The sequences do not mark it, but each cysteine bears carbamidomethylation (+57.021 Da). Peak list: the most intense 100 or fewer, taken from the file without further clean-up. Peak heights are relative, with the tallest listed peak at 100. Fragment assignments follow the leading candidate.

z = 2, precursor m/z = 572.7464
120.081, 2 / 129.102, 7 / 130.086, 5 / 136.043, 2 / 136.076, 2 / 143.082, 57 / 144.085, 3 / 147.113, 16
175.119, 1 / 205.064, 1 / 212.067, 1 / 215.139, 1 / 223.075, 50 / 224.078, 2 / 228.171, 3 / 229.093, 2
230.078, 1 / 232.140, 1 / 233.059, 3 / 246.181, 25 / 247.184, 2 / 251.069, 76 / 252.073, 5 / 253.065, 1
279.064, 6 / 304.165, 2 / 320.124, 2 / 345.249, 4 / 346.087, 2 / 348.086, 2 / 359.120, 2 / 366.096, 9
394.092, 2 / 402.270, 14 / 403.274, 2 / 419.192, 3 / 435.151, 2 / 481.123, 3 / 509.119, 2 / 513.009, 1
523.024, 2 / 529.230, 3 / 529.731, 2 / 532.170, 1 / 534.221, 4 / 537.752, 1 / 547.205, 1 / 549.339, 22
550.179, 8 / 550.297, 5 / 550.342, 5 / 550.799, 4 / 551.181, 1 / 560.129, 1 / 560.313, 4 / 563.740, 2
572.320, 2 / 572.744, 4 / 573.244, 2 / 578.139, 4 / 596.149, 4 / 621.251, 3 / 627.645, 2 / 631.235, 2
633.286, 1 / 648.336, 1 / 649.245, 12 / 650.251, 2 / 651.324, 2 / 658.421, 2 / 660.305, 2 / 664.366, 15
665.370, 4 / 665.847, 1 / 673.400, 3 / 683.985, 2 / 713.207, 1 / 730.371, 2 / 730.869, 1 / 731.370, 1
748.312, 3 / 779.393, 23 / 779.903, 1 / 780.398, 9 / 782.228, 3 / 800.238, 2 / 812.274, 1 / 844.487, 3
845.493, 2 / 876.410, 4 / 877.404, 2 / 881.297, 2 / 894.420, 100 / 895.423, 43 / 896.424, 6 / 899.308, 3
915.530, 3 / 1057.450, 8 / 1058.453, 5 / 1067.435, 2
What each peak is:
120.081,Imm-F
129.102,y1-H2O
130.086,y1-NH3
147.113,y1
223.075,a2
224.078,a2 isotope
228.171,y2-H2O
233.059,b2-H2O
246.181,y2
247.184,y2 isotope
251.069,b2
252.073,b2 isotope
279.064,int. M[Dioxidation]D
304.165,int. FGV
320.124,int. DFG
345.249,y3
346.087,int. DDD
348.086,b3-H2O
366.096,b3
394.092,int. M[Dioxidation]DD
402.270,y4
403.274,y4 isotope
419.192,int. DFGV
435.151,int. DDFG
481.123,b4
509.119,int. M[Dioxidation]DDD
529.230,y9(2+)
529.731,y9(2+) isotope
549.339,y5
550.342,y5 isotope
563.740,p-H2O(2+)
572.744,p(2+)
573.244,p(2+) isotope
578.139,b5-H2O
596.149,b5
664.366,y6
665.370,y6 isotope
779.393,y7
780.398,y7 isotope
782.228,b7-H2O
800.238,b7
876.410,y8-H2O
881.297,b8-H2O
894.420,y8
895.423,y8 isotope
896.424,y8 2nd isotope
899.308,b8
1057.450,y9
1058.453,y9 isotope
First choice: SM[Dioxidation]DDDFGVVK
Confidence: 90%
Elemental formula: C47H73N11O20S
Monoisotopic mass: 1143.4754 Da
Precursor error: +2.5 ppm
Explained intensity: 75%
Cleavages seen: 9 of 9
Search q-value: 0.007
Taxon: Homo sapiens
Observed mass: 1143.478 Da

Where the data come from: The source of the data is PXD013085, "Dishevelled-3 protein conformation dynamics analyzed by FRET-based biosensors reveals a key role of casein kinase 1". Derived from Homo sapiens. Recorded for this sample: strain: HEK293; material: immunoprecipitated FLAG-DVL3 gel band from cells; genotype: FLAG-DVL3 overexpression; extract: TiO2 phosphopeptide enrichment; method: nanoLC-MS/MS DDA HCD, 65 min gradient. Enzymatic digestion was performed using trypsin. These are HCD spectra.